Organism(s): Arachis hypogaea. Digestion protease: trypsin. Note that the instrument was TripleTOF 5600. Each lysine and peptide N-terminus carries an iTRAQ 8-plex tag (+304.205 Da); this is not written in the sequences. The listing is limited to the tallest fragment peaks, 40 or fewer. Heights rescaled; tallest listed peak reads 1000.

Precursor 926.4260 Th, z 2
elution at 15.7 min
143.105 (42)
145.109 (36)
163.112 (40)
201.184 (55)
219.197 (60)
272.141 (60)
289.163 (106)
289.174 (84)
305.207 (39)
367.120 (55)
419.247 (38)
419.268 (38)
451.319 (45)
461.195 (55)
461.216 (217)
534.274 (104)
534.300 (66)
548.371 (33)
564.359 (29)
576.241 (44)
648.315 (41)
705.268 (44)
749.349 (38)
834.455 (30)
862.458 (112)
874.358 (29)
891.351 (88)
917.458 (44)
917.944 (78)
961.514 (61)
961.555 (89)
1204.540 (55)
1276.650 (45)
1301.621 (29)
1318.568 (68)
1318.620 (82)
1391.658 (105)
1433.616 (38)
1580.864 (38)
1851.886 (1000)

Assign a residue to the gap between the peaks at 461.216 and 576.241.
Gap: 115.025 | Match: aspartate (D) | Residue mass: 115.027

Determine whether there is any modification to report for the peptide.
Nope.

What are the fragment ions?
289.163 [y2 +NR]; 461.216 [y4 +GD]; 576.241 [y5 +D]; 705.268 [y6 +E]; 891.351 [y7 +W]; 1204.540 [y10 +TLV]; 1318.620 [y11 +N]; 1433.616 [y12 +D]; 419.247 [b1 +N]; 534.274 [b2 +D]; 648.315 [b3 +N]; 862.458 [b5 +TL]; 961.514 [b6 +V]; 1276.650 [b8 +WE]; 1391.658 [b9 +D]; 834.455 [a5]; 917.944 [parent-NH3++]; 305.207 [intact tag]

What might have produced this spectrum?
* NDNTLVWEDGDNR [0.99]

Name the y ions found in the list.
y2, y4, y5, y6, y7, y10, y11 and y12.